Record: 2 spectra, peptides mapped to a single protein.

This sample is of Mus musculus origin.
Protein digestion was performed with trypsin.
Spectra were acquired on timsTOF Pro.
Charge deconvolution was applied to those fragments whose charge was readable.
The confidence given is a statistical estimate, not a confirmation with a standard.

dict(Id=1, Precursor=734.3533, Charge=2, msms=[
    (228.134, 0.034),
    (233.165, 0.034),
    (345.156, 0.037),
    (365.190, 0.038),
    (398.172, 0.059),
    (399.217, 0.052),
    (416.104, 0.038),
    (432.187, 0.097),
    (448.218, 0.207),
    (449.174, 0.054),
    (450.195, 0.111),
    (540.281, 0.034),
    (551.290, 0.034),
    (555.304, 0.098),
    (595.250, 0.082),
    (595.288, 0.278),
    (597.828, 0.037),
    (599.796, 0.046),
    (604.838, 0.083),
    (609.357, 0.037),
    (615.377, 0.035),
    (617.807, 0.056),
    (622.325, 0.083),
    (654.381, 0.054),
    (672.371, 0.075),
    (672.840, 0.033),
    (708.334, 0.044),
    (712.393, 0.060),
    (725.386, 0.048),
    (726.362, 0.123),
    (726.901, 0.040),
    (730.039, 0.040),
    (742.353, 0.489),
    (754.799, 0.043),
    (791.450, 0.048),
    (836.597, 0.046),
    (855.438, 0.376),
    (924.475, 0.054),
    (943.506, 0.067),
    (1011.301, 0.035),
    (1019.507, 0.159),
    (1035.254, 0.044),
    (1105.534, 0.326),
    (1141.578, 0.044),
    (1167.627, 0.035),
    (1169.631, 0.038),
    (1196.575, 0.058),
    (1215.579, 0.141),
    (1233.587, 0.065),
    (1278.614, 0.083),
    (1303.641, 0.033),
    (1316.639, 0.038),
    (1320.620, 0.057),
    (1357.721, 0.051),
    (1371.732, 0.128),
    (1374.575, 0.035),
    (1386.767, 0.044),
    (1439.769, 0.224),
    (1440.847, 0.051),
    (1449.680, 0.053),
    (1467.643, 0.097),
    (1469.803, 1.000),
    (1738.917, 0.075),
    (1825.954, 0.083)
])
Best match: FSQSYLFFWDK
Estimated confidence: 0.99
Peak labels: 345.156 is b3-18; 432.187 is b4-18; 448.218 is y3; 450.195 is b4; 595.250 is b5-18; 595.288 is y4; 708.334 is b6-18; 742.353 is y5; 855.438 is y6; 1105.534 is y8; 1215.579 is y9-18; 1233.587 is y9; 1320.620 is y10

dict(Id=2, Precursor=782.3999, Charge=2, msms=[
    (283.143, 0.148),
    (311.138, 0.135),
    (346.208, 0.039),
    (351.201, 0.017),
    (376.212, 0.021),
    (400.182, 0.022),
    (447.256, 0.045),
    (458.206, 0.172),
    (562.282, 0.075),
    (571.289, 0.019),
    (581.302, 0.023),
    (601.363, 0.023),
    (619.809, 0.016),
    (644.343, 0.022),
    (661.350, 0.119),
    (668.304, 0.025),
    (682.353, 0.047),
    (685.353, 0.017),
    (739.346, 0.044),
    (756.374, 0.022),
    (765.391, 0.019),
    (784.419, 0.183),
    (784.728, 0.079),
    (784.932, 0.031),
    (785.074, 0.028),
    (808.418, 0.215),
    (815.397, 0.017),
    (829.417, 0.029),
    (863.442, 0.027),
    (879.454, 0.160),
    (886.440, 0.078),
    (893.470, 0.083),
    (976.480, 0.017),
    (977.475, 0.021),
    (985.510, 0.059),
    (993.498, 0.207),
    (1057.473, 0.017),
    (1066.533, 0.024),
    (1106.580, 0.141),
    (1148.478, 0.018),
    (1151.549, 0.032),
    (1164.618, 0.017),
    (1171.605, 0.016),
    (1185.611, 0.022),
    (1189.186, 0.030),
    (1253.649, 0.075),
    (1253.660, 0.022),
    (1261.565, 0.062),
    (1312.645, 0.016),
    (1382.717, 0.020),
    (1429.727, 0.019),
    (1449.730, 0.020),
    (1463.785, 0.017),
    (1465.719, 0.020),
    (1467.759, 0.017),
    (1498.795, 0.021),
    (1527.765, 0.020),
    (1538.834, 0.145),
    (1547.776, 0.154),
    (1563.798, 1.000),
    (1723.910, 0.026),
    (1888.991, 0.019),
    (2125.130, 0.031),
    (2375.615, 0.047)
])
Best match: YFFLNAFVDTAQK
Estimated confidence: 0.99
Peak labels: 283.143 is a2; 311.138 is b2; 346.208 is y3; 447.256 is y4; 458.206 is b3; 562.282 is y5; 571.289 is b4; 661.350 is y6; 668.304 is b5-17; 739.346 is b6-17; 756.374 is b6; 808.418 is y7; 879.454 is y8; 976.480 is y9-17; 977.475 is y9-17 isotope; 993.498 is y9; 1106.580 is y10; 1253.649 is y11; 1382.717 is y12-18

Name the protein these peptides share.
Bleomycin hydrolase (Blmh, Q8R016).

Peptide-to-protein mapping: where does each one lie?
FSQSYLFFWDK (97-107), YFFLNAFVDTAQK (112-124).

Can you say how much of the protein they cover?
Of 455 residues, they cover 24 (5%).